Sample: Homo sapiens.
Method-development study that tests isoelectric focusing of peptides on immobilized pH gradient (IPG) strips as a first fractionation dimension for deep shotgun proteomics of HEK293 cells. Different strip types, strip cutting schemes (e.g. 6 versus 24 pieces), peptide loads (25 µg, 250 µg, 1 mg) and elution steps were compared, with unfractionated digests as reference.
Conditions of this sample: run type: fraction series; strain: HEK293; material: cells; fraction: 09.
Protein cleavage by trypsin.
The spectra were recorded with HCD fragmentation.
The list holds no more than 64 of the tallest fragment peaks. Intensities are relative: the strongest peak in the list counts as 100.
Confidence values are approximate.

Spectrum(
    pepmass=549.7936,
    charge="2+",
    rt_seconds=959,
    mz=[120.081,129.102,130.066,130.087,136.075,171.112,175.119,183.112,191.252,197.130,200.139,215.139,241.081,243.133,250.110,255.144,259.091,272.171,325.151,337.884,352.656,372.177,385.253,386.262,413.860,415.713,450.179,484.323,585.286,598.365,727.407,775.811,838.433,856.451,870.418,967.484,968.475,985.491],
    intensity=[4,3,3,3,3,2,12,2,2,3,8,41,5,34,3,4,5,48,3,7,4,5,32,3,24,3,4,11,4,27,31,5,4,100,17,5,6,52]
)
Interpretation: IQ(deam)EENVIPR 0.99
Mods: deamidation on Q2
Chemical formula: C47H79N13O17
Calculated monoisotopic mass: 1097.5717 Da
Share of listed intensity explained: 79%
Measured neutral mass: 1097.573 Da
Residues the ladder does not order: none
Interpreted peaks:
| m/z | ion |
|---|---|
| 175.12 | y1 |
| 272.17 | y2 |
| 385.25 | y3 |
| 484.32 | y4 |
| 598.37 | y5 |
| 727.41 | y6 |
| 856.45 | y7 |
| 985.49 | y8 |
| 243.13 | b2 |
| 372.18 | b3 |
| 255.14 | y2-NH3 |
| 838.43 | y7-H2O |
| 967.48 | y8-H2O |
| 968.48 | y8-NH3 |
| 215.14 | a2 |
| 241.08 | Q(deam)E-H2O internal |
| 259.09 | Q(deam)E internal |